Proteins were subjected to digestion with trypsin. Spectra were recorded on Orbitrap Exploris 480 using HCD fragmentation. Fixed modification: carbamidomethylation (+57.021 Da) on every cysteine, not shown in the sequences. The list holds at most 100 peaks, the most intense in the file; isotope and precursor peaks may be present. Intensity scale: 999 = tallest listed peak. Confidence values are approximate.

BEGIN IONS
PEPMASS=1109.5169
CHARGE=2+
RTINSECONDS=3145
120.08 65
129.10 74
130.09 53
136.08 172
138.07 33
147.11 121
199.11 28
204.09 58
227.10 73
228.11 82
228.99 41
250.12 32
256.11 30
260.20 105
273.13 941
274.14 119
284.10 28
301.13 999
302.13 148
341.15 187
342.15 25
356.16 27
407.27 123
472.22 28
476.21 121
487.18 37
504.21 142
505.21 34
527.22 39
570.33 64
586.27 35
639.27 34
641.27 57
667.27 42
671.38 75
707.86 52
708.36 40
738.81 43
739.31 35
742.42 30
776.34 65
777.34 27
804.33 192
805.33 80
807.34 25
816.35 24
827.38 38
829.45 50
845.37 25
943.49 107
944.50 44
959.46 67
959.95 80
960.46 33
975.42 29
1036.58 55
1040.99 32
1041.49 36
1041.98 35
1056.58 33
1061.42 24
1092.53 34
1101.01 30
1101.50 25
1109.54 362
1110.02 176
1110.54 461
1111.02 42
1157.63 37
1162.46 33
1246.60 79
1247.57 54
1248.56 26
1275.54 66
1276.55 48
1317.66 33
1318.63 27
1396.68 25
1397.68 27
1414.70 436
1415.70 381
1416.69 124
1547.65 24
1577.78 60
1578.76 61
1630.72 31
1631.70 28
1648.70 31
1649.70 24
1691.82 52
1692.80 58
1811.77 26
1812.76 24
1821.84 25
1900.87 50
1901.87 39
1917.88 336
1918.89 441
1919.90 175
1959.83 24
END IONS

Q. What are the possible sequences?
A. HYPENYPCTINSATYFLK, 99%

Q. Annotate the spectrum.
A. 147.11 y1, 260.20 y2, 407.27 y3, 570.33 y4, 671.38 y5, 742.42 y6, 829.45 y7, 943.49 y8, 1056.58 y9, 1157.63 y10, 1317.66 y11, 1414.70 y12, 707.86 y12 2+, 1577.78 y13, 1691.82 y14, 1917.88 y16, 959.46 y16 2+, 1040.99 y17 2+, 301.13 b2, 527.22 b4, 641.27 b5, 804.33 b6, 1061.42 b8, 1162.46 b9, 1275.54 b10, 738.81 b12 2+, 1547.65 b13, 1648.70 b14, 1811.77 b15, 129.10 y1-H2O, 130.09 y1-NH3, 1396.68 y12-H2O, 1397.68 y12-NH3, 1900.87 y16-NH3, 1630.72 b14-H2O, 1631.70 b14-NH3, 816.35 b14-NH3 2+, 273.13 a2, 776.34 a6, 1101.01 precursor-NH3 2+, 199.11 int PE-CO, 227.10 int PE, 341.15 int PEN, 472.22 int PCTI, 504.21 int YPEN, 586.27 int PCTIN, 120.08 imm(F), 136.08 imm(Y), 274.14 a2 isotope, 302.13 b2 isotope, 342.15 int PEN isotope, 505.21 int YPEN isotope, 708.36 y12 2+ isotope, 739.31 b12 2+ isotope, 777.34 a6 isotope, 805.33 b6 isotope, 944.50 y8 isotope, 959.95 y16 2+ isotope, 1041.49 y17 2+ isotope, 1276.55 b10 isotope, 1415.70 y12 isotope, 1649.70 b14 isotope, 1812.76 b15 isotope, 1901.87 y16-NH3 isotope, 1918.89 y16 isotope, 1919.90 y16 2nd isotope

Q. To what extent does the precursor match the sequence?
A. We calculate m/z 1109.5173, so the error is -0.4 ppm.

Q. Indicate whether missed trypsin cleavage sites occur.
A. The peptide contains none.

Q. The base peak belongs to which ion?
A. You are looking at b2 at m/z 301.13, which corresponds to the first 2 residues (HY), charge 1+.